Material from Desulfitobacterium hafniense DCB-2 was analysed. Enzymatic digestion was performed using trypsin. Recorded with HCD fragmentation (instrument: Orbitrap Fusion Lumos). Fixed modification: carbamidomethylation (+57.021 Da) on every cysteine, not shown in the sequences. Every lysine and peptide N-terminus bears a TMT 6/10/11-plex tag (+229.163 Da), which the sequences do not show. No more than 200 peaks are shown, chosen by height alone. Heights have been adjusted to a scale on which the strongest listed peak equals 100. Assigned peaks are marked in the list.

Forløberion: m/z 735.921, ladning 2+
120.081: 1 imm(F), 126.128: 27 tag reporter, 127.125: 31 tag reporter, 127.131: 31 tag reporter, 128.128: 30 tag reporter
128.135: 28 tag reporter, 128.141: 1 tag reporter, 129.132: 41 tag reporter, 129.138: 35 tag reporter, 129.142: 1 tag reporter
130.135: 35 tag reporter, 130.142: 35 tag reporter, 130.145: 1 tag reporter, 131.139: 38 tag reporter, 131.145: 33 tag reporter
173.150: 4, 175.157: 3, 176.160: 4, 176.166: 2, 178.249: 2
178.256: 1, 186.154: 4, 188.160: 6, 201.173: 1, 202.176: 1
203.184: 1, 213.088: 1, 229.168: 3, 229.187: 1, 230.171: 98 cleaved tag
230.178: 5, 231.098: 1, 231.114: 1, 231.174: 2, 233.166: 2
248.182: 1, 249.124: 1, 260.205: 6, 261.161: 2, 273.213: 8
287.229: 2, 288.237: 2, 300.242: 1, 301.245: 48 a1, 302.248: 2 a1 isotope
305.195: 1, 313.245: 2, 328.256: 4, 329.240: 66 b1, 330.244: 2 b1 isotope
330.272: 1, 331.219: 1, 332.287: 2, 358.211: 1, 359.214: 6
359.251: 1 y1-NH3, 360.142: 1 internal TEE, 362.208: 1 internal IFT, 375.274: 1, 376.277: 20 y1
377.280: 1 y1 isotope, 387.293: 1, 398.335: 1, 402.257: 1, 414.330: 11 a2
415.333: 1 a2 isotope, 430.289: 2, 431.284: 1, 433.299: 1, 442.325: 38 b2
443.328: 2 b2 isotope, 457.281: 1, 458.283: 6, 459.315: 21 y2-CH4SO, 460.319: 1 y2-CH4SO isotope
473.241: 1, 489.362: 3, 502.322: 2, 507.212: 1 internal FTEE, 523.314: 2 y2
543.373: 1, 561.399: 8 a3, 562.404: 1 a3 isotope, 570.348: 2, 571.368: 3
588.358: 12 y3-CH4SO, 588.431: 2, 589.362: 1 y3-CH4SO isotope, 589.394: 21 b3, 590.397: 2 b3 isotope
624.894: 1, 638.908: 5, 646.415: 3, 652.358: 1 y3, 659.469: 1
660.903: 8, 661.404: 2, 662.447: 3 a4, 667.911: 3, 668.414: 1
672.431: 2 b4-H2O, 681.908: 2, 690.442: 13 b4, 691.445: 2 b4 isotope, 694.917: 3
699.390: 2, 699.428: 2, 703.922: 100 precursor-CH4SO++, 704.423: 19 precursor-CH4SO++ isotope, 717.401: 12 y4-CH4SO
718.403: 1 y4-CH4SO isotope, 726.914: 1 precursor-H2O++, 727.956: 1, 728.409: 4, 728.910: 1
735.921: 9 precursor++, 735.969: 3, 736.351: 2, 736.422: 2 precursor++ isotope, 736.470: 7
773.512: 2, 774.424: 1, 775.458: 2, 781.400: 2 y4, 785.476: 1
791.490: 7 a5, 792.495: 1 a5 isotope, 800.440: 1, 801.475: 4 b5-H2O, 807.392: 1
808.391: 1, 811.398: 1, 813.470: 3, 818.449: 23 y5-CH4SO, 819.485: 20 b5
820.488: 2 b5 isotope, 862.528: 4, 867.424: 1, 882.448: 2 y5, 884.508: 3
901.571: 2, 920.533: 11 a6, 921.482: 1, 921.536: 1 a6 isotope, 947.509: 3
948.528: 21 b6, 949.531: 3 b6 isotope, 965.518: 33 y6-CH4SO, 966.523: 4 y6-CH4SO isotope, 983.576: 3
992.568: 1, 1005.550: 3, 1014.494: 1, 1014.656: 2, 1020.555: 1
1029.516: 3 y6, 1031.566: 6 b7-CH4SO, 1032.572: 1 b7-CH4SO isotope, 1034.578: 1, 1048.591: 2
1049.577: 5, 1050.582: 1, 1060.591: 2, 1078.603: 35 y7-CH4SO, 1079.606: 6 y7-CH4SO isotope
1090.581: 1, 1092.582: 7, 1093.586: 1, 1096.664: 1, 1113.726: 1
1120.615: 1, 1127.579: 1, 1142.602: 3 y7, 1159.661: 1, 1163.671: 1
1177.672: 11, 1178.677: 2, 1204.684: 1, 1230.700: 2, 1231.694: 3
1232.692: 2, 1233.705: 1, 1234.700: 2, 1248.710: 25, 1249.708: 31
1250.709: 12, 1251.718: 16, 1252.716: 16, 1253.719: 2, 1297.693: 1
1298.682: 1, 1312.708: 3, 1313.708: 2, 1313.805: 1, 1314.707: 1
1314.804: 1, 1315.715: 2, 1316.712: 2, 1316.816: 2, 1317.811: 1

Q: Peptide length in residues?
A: Number of residues: 8.

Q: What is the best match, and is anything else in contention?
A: VIFTEEM(ox)K
Match confidence: 99%
Alternatives: none